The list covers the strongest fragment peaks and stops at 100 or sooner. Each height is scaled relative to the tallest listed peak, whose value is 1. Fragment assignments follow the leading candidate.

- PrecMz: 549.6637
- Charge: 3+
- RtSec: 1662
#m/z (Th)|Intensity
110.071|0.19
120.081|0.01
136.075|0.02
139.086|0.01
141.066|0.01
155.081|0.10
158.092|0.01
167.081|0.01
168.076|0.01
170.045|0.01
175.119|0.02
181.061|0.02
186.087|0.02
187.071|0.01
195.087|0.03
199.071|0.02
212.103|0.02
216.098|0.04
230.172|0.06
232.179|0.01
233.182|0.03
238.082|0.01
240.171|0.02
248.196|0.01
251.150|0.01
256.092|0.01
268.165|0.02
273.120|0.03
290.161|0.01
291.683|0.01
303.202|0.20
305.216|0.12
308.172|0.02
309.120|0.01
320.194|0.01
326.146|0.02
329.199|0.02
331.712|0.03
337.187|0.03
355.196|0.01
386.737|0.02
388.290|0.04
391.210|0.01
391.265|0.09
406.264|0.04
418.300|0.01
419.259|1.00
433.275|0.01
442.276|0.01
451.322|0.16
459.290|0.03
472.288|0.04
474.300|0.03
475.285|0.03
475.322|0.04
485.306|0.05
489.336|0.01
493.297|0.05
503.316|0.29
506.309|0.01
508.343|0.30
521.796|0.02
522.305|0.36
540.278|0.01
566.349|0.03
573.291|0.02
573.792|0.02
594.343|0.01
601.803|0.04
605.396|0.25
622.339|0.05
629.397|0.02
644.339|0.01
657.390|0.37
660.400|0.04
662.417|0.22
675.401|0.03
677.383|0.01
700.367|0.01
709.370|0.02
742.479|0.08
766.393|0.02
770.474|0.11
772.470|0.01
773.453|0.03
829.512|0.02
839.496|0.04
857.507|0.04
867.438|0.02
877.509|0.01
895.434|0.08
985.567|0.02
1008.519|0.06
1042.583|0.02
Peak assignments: [(451.322, "y1+ +K(tmtpro)"), (508.343, "y2+ +G"), (605.396, "y3+ +P"), (303.202, "y3++"), (662.417, "y4+ +G"), (331.712, "y4++"), (877.509, "y6+ +SQ"), (503.316, "b2+ +(tmtpro)-PT"), (657.390, "b4+ +PG"), (770.474, "b5+ +L"), (857.507, "b6+ +S"), (985.567, "b7+ +Q"), (1042.583, "b8+ +G"), (773.453, "y5-NH3+"), (485.306, "b2-H2O+"), (839.496, "b6-H2O+"), (475.322, "a2+"), (629.397, "a4+"), (742.479, "a5+"), (829.512, "a6+"), (212.103, "internal-GPG"), (268.165, "internal-PGL"), (273.120, "internal-SQG"), (355.196, "internal-PGLS"), (540.278, "internal-PGLSQG"), (305.216, "cleaved tag")]
Putative peptide: (tmtpro)-PTPGLSQGPGK(tmtpro) (prob. 0.99)
Chemical formula: C61[13C]14H125N15[15N]4O21 | Intensity explained: 44% | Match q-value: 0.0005 | Organism: Homo sapiens | Measured neutral mass: 1645.969 Da | Stretches of unproven order: P1-T2, P3-G4

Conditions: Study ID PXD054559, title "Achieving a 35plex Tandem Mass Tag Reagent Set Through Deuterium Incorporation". The sample material stems from Homo sapiens. Sample conditions: material: cells. Digestion protease: trypsin. For these spectra the fragmentation method was HCD.